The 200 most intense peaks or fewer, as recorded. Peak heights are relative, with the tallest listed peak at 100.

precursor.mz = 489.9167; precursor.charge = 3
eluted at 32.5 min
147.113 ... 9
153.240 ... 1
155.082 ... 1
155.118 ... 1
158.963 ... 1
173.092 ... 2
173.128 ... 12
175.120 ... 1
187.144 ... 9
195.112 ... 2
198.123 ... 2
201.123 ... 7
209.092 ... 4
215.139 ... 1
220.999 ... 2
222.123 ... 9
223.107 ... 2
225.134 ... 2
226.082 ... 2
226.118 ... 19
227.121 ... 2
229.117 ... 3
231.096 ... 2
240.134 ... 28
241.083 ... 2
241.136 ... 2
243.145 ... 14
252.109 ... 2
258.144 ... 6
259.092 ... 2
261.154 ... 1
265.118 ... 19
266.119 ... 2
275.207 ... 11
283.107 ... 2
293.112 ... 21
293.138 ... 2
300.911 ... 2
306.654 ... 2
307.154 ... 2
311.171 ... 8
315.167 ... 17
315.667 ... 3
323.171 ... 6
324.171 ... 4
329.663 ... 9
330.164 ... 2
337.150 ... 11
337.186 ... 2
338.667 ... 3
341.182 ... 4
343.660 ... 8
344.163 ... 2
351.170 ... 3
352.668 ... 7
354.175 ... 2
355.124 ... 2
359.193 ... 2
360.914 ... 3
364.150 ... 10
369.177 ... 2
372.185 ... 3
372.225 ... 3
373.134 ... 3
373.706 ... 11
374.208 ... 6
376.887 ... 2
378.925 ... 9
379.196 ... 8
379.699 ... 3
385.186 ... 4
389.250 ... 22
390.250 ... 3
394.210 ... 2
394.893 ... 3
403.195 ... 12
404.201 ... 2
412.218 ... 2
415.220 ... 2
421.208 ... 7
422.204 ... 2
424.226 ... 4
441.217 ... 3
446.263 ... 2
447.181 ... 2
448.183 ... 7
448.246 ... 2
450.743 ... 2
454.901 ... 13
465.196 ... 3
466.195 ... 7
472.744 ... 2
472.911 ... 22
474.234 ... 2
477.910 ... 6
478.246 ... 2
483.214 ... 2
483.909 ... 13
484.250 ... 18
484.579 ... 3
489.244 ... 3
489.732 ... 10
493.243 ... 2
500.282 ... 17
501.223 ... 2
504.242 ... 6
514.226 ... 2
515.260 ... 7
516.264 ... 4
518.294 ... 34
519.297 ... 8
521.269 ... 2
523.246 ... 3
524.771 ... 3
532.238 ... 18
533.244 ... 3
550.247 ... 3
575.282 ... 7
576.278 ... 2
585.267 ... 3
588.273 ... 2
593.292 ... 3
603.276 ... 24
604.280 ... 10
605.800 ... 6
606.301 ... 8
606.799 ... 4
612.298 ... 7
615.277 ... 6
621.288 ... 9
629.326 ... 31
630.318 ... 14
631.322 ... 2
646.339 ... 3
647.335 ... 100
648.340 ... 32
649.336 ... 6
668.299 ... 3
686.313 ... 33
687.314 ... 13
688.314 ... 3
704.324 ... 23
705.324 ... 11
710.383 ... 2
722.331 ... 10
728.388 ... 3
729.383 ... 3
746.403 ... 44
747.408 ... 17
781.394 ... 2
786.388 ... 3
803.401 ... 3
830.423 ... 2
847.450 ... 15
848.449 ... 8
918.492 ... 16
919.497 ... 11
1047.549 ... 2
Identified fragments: 147.113 y1, 155.082 int(AT-H2O), 173.092 int(AT), 173.128 int(TV-CO), 201.123 int(TV), 229.117 int(VE), 231.096 int(EE-CO), 240.134 b2-H2O, 241.083 int(EE-H2O), 241.136 b2-H2O 13C, 243.145 int(NK), 258.144 b2, 259.092 int(EE), 265.118 int(YE-CO), 266.119 int(YE-CO) 13C, 275.207 y2, 293.112 int(YE), 315.167 y5-H2O^2, 315.667 y5-H2O^2 13C, 330.164 int(TVE), 352.668 b6-H2O^2, 354.175 int(ENK-H2O), 355.124 int(EEN-H2O), 364.150 int(YEA), 372.185 int(ENK), 372.225 y3-NH3, 373.134 int(EEN), 373.706 y6^2, 374.208 y6^2 13C, 389.250 y3, 390.250 y3 13C, 403.195 b3-H2O, 404.201 y10^3, 415.220 y7-H2O^2, 421.208 b3, 424.226 y7^2, 450.743 y8-H2O^2, 465.196 int(YEAT), 483.909 p-H2O^3, 500.282 y4-H2O, 515.260 y9-H2O^2, 518.294 y4, 519.297 y4 13C, 532.238 b4-H2O, 533.244 b4-H2O 13C, 550.247 b4, 593.292 a5, 603.276 b5-H2O, 604.280 b5-H2O 13C, 605.800 y10^2, 606.301 y10^2 13C, 606.799 y10^2 13C2, 621.288 b5, 629.326 y5-H2O, 647.335 y5, 648.340 y5 13C, 704.324 b6-H2O, 705.324 b6-H2O 13C, 722.331 b6, 728.388 y6-H2O, 729.383 y6-NH3, 746.403 y6, 747.408 y6 13C, 830.423 y7-NH3, 847.450 y7, 848.449 y7 13C, 918.492 y8, 919.497 y8 13C
Likeliest peptide: EKYEATVEENKK (99%)
Calculated monoisotopic mass: 1466.7253 Da | Mass error: +2.0 ppm | Share of listed intensity explained: 64% | Cleavages seen: 10 of 11 | Protein match: RCG31143 (Mycbp, A6IS38) | Position in protein: 74-85 | Taxon: Rattus norvegicus | Observed mass: 1466.728 Da | Order taken from the database: E1-K2

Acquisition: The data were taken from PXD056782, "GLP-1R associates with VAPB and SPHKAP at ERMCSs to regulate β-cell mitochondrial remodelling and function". The biological source of the sample is Rattus norvegicus. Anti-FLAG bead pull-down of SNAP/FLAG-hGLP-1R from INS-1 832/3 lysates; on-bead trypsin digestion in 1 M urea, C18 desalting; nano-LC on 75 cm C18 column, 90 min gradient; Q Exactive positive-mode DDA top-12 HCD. The sample: material: beta cell line (insulinoma cells); extract: anti-FLAG co-immunoprecipitate, on-bead tryptic digest. Cleaved with trypsin. The spectra come from Q Exactive, and fragmentation was by HCD.